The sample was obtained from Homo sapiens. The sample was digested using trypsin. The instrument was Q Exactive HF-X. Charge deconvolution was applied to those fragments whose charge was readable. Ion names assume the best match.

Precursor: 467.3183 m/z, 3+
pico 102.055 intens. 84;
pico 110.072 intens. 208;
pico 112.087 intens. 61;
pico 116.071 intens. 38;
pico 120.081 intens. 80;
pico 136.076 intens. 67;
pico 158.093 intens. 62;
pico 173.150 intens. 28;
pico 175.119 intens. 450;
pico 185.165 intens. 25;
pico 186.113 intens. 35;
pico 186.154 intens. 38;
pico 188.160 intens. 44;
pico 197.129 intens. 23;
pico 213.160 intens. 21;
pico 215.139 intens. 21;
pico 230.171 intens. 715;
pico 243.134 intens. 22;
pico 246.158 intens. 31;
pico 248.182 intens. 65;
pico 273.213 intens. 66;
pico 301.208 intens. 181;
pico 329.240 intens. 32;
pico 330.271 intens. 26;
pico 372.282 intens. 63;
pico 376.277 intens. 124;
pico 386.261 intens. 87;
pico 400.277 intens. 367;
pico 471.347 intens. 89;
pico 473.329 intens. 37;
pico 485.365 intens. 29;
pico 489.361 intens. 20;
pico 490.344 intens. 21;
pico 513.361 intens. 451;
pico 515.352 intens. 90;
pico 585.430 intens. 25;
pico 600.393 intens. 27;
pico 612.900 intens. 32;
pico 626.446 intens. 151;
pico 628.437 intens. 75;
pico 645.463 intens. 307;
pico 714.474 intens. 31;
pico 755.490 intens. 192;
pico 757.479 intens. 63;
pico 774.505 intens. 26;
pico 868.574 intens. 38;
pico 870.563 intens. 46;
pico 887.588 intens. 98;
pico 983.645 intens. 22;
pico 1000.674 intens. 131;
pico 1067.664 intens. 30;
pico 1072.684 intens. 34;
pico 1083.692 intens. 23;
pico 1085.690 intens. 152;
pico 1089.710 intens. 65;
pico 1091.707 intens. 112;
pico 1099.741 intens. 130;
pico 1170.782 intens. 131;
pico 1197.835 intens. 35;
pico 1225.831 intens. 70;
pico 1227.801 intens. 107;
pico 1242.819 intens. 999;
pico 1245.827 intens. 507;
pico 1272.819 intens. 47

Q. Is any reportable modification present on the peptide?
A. Yes, the following: a TMT 6/10/11-plex tag on the N-terminus and a TMT 6/10/11-plex tag on K7.

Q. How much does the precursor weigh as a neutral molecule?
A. 1398.933 Da, where the mass equals 3 times (m/z − 1.00728).

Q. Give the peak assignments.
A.
175.119,y1
645.463,y3
774.505,y4
887.588,y5
1000.674,y6
1099.741,y7
301.208,b1
400.277,b2
513.361,b3
626.446,b4
755.490,b5
868.574,b6
1225.831,b7
158.093,y1-NH3
515.352,y2-NH3
628.437,y3-NH3
757.479,y4-NH3
870.563,y5-NH3
983.645,y6-NH3
273.213,a1
372.282,a2
485.365,a3
1197.835,a7
185.165,internal VI-CO
213.160,internal VI
215.139,internal LE-CO
243.134,internal LE
471.347,internal LK(tmt)
600.393,internal ELK(tmt)
102.055,imm. E
112.087,imm. R-NH3
230.171,whole tag

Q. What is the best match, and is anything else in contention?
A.
#1 (tmt)-AVILELK(tmt)R	very high, 99%

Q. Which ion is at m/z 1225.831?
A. m/z 1225.831 is due to b7, that is, the first 7 residues (AVILELK), charge 1+.

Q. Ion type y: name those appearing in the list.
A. y1, y3, y4, y5, y6 and y7.

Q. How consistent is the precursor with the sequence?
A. Computed m/z 467.3182, giving +0.2 ppm error.